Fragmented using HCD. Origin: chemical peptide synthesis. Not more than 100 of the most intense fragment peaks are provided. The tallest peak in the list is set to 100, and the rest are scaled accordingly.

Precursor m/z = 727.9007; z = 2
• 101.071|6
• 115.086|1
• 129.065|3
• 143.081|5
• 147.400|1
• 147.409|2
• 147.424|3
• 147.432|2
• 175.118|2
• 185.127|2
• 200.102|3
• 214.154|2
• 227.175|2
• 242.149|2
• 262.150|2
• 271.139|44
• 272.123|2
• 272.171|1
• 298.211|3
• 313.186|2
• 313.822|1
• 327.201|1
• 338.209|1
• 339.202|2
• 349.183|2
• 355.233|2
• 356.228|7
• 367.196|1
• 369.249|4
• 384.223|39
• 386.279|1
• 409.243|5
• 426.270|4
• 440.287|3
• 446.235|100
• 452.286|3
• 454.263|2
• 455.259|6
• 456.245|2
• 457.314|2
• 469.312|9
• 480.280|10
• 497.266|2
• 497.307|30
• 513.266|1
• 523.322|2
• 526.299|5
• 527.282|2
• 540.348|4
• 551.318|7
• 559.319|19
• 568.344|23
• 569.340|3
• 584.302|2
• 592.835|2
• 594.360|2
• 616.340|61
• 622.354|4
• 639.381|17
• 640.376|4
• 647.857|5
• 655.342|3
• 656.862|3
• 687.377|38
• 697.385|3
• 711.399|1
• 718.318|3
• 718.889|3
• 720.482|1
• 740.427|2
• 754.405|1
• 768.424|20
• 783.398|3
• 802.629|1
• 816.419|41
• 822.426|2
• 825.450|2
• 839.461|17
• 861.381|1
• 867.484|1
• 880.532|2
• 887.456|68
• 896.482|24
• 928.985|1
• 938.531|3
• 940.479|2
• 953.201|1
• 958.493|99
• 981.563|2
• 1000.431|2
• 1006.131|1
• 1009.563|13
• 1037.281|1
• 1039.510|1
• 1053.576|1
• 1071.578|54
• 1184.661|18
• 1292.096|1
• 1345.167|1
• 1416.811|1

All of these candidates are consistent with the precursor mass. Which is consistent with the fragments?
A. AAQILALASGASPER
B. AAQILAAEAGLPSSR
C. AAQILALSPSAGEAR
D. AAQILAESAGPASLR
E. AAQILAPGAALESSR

B

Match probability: 99%
Peak identities: 175.118 (y1+), 262.150 (y2+), 349.183 (y3+), 446.235 (y4+), 559.319 (y5+), 616.340 (y6+), 687.377 (y7+), 816.419 (y8+), 887.456 (y9+), 958.493 (y10+), 1071.578 (y11+), 1184.661 (y12+), 592.835 (y12++), 656.862 (y13++), 143.081 (b2+), 271.139 (b3+), 384.223 (b4+), 497.307 (b5+), 568.344 (b6+), 639.381 (b7+), 768.424 (b8+), 839.461 (b9+), 896.482 (b10+), 1009.563 (b11+), 940.479 (y10-H2O+), 1053.576 (y11-H2O+), 527.282 (y11-H2O++), 647.857 (y13-H2O++), 367.196 (b4-NH3+), 480.280 (b5-NH3+), 551.318 (b6-NH3+), 622.354 (b7-NH3+), 822.426 (b9-NH3+), 115.086 (a2+), 356.228 (a4+), 469.312 (a5+), 540.348 (a6+), 740.427 (a8+), 718.889 (p-H2O++), 129.065 (internal-AG), 185.127 (internal-LA), 200.102 (internal-AQ), 214.154 (internal-QI-CO), 227.175 (internal-IL), 242.149 (internal-QI), 272.123 (internal-AAE), 298.211 (internal-ILA), 313.186 (internal-AQI), 339.202 (internal-AGLP), 355.233 (internal-QIL), 369.249 (internal-ILAA), 426.270 (internal-AQIL), 101.071 (immonium Q)